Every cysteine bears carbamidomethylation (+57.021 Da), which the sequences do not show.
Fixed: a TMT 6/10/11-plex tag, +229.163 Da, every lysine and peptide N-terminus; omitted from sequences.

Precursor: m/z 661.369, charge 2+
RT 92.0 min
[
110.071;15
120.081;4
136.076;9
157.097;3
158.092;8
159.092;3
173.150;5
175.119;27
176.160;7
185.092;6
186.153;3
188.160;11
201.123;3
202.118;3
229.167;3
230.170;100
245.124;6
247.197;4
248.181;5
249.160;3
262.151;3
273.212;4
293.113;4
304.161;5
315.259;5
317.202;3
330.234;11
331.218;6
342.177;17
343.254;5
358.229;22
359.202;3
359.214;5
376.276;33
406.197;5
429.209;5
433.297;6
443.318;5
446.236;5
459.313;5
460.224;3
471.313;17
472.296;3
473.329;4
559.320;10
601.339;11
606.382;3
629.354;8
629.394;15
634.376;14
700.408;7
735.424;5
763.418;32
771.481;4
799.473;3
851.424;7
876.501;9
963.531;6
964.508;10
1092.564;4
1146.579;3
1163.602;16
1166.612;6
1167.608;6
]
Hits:
- QLYELSPSR	0.99
Modifications: only the fixed ones; Formula: C56[13C]4H97N14[15N]O18; Monoisotopic mass: 1320.7241 Da; Explained intensity: 57%; Backbone bonds with an ion: 8 of 8; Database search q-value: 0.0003; Protein match: Protein ABHD13 (ABHD13, A0A8D1KIZ1); Position in protein: 299-307; Organism: Sus scrofa; Precursor neutral mass: 1320.723 Da
Peak assignments: 175.119 = y1; 262.151 = y2; 359.202 = y3; 446.236 = y4; 559.320 = y5; 851.424 = y7; 964.508 = y8; 358.229 = b1; 471.313 = b2; 634.376 = b3; 763.418 = b4; 876.501 = b5; 963.531 = b6; 158.092 = y1-NH3; 245.124 = y2-NH3; 342.177 = y3-NH3; 429.209 = y4-NH3; 330.234 = a1; 443.318 = a2; 606.382 = a3; 735.424 = a4; 406.197 = LYE internal; 136.076 = immonium Y; 230.170 = tag ion

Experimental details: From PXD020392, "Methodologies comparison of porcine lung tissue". Sample source (organism): Sus scrofa domesticus. Recorded for this sample: material: lung tissue; tmt mix: control and hydrogen sulfide inhalation lung samples; fraction: fraction 4. Digestion was done with trypsin. Precursors were fragmented using HCD; instrument: Orbitrap Fusion Lumos.